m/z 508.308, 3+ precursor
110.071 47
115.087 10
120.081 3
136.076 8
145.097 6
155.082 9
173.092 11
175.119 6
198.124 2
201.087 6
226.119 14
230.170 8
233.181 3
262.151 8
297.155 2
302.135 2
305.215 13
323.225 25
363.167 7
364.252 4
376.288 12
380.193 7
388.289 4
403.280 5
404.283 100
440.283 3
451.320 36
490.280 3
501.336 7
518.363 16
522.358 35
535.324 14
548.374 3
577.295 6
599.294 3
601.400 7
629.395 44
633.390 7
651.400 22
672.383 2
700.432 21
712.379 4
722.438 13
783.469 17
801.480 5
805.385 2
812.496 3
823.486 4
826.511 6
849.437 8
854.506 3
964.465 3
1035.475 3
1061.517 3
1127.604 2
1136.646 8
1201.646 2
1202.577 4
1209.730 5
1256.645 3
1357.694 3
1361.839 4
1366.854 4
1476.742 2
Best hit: (tmtpro)-VPQATAEAK(tmtpro) (99%)
Modified residues: a TMTpro tag on the N-terminus and a TMTpro tag on K9 | Chemical formula: C55[13C]14H117N13[15N]4O20 | Theoretical neutral mass: 1521.9012 Da | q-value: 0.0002 | Organism: Rattus norvegicus | Observed mass: 1521.902 Da | Order not shown by the fragments: none
Explained peaks:
110.071 47 unknown
115.087 10 unknown
120.081 3 unknown
136.076 8 unknown
145.097 6 int AT-CO
155.082 9 int AT-H2O
173.092 11 int AT
175.119 6 unknown
198.124 2 int PQ-CO
201.087 6 int AE
226.119 14 int PQ
230.170 8 unknown
233.181 3 unknown
262.151 8 unknown
297.155 2 int PQA
302.135 2 int TAE
305.215 13 cleaved tag
323.225 25 unknown
363.167 7 unknown
364.252 4 unknown
376.288 12 a1
380.193 7 unknown
388.289 4 unknown
403.280 5 unknown
404.283 100 b1
440.283 3 unknown
451.320 36 y1
490.280 3 unknown
501.336 7 b2
518.363 16 unknown
522.358 35 y2
535.324 14 unknown
548.374 3 unknown
577.295 6 unknown
599.294 3 unknown
601.400 7 a3
629.395 44 b3
633.390 7 y3-H2O
651.400 22 y3
672.383 2 unknown
700.432 21 b4
712.379 4 unknown
722.438 13 y4
783.469 17 b5-H2O
801.480 5 b5
805.385 2 unknown
812.496 3 unknown
823.486 4 y5
826.511 6 unknown
849.437 8 unknown
854.506 3 b6-H2O
964.465 3 unknown
1035.475 3 unknown
1061.517 3 unknown
1127.604 2 unknown
1136.646 8 unknown
1201.646 2 unknown
1202.577 4 unknown
1209.730 5 unknown
1256.645 3 unknown
1357.694 3 unknown
1361.839 4 unknown
1366.854 4 unknown
1476.742 2 unknown

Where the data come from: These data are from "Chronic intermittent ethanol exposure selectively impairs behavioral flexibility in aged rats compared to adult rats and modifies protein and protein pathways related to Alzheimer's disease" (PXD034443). The sample material stems from Rattus norvegicus. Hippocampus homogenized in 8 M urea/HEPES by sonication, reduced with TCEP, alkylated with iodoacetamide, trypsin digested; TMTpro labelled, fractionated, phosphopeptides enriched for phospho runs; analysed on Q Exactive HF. Sample details: material: hippocampus; time: young adult (8 weeks old at start); tmt mix: ethanol gavage and water gavage rats; fraction: 3. Protein digestion was performed with trypsin. The instrument used was Q Exactive HF.